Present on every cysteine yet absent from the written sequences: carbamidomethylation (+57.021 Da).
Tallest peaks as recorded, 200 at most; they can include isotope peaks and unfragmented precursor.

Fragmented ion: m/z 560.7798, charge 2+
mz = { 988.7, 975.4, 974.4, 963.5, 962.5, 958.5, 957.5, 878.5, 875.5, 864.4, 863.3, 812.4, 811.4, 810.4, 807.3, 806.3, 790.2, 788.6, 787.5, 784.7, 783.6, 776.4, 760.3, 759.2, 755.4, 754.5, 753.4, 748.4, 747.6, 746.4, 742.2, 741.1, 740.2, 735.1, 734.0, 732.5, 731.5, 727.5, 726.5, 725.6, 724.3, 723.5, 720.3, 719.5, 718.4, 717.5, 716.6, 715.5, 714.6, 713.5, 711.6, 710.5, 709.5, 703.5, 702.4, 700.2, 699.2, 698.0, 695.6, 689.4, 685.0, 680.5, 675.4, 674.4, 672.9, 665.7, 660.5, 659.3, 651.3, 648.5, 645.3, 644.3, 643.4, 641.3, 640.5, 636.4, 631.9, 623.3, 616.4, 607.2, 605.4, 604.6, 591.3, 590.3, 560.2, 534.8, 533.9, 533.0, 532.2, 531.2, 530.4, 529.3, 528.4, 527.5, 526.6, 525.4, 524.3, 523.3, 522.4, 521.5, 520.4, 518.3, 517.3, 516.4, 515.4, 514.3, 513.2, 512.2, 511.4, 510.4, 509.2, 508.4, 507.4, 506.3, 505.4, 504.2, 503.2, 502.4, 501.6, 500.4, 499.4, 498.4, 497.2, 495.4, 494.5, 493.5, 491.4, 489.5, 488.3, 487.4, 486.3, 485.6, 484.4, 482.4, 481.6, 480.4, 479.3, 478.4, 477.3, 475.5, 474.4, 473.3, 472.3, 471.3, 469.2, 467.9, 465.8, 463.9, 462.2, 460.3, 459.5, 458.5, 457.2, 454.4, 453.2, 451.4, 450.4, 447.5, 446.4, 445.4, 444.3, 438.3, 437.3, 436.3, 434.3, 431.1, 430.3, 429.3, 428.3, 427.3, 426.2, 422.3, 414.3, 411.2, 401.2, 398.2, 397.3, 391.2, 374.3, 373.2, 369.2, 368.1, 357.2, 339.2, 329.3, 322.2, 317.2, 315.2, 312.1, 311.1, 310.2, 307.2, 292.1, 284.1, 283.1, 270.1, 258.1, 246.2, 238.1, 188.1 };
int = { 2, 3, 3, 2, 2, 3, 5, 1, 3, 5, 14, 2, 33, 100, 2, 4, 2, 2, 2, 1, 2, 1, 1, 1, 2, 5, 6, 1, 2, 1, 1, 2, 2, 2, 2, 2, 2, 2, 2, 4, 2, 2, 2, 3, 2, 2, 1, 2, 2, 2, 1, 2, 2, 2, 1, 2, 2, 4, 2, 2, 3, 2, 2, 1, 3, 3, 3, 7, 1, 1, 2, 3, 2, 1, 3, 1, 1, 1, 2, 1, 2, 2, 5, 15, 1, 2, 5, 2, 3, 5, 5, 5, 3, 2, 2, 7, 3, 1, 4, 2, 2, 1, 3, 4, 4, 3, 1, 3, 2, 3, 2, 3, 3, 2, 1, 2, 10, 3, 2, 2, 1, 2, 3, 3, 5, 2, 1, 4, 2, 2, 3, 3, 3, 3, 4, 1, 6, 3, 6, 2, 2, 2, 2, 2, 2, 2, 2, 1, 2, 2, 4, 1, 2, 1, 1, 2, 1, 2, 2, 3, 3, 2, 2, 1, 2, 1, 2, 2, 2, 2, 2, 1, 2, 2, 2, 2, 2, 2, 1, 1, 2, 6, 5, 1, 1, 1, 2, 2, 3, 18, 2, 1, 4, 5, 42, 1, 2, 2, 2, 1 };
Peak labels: 477.3 (y4); 590.3 (y5); 753.4 (y6); 810.4 (y7); 957.5 (y8); 311.1 (b2); 368.1 (b3); 644.3 (b5); 875.5 (b7); 974.4 (b8); 283.1 (a2); 503.2 (a4); 369.2 (b3+i); 591.3 (y5+i); 811.4 (y7+i); 958.5 (y8+i)
Plausible peptides: {"YFGYLCAVK": 0.99}
Modified residues: only the fixed ones; Elemental formula: C54H77N11O13S; Calculated mass: 1119.5423 Da; Error: +2.4 ppm; Explained intensity: 38%; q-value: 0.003; Order taken from the database: C6-A7

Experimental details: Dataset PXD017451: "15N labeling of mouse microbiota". The study follows the in vivo turnover of gut microbiota proteins in mice by feeding a 15N-labelled diet and collecting stool over 10 time points. Heavy-labelled samples were mixed 1:1 with an unlabelled day 0 reference and analysed by metaproteomics with protein stable isotope probing. Sample conditions: organism: Mus musculus gut microbiota; material: stool; treatment: 15N-labelled diet; mixture: labelled sample plus unlabelled day 0 reference. Digestion enzyme: trypsin. The mass spectrometer used was LTQ Orbitrap Elite, with CID as the fragmentation method. Fragment tolerance: 0.5 m/z.